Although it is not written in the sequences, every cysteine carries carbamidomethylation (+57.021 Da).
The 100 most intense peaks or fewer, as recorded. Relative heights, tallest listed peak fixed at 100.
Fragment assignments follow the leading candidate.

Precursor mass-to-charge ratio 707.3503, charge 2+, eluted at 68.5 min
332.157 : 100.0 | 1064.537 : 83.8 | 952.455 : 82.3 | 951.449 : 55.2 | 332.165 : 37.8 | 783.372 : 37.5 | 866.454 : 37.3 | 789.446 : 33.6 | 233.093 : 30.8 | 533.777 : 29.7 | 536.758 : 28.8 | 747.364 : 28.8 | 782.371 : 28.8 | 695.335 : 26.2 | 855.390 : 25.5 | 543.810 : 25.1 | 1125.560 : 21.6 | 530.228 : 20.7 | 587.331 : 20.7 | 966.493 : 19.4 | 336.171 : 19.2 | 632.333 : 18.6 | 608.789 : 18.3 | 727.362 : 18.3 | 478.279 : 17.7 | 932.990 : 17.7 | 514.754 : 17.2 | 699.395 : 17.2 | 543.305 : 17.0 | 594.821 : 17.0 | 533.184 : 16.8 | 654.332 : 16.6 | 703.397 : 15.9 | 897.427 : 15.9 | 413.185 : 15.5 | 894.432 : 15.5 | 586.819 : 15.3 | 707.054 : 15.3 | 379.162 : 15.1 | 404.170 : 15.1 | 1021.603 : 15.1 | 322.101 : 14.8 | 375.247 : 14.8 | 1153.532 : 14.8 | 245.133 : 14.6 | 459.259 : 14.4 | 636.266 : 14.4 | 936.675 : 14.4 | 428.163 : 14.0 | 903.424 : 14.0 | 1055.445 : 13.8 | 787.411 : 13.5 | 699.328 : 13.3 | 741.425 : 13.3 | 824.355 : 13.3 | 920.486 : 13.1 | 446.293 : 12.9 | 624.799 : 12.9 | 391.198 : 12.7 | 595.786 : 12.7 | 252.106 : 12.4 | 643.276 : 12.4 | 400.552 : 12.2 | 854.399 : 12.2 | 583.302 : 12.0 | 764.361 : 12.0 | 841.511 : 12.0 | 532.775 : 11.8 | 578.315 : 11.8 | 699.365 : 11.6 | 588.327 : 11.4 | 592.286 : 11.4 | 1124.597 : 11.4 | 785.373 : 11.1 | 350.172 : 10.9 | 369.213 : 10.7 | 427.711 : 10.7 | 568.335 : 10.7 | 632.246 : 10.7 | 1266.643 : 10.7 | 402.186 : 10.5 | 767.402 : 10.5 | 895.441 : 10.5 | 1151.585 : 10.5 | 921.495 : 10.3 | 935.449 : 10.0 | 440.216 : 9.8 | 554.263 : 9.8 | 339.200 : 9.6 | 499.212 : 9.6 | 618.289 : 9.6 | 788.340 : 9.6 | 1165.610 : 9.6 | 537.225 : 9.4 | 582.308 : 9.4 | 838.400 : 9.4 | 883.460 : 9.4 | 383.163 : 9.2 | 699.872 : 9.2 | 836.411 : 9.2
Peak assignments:
ion	m/z
y_5	632.333
y_6	747.364
y_7	894.432
y_8	951.449
y_9	1064.537
y_9++	532.775
y_10++	582.308
b_3	350.172
b_7	782.371
b_2-H2O	233.093
b_3-H2O	332.157
b_7-H2O	764.361
y_7 isotope	895.441
Candidate peptides:
  YSVIGFDINETR [99%]
Mods: none; Theoretical neutral mass: 1412.6936 Da; Intensity explained: 23%; Cleavages seen: 6 of 11; Source protein: UDP-N-acetyl-D-galactosamine dehydrogenase (SAMN05444388_103346, A0A1M5L5I2); Residues: 29-40; Organism: Flavobacterium johnsoniae; Observed mass: 1412.686 Da

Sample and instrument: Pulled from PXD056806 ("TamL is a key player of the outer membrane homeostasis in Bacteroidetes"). This one is from Flavobacterium johnsoniae. Experimental condition: medium: CYE medium. Enzymatic digestion was performed using trypsin. Data were collected on timsTOF Pro.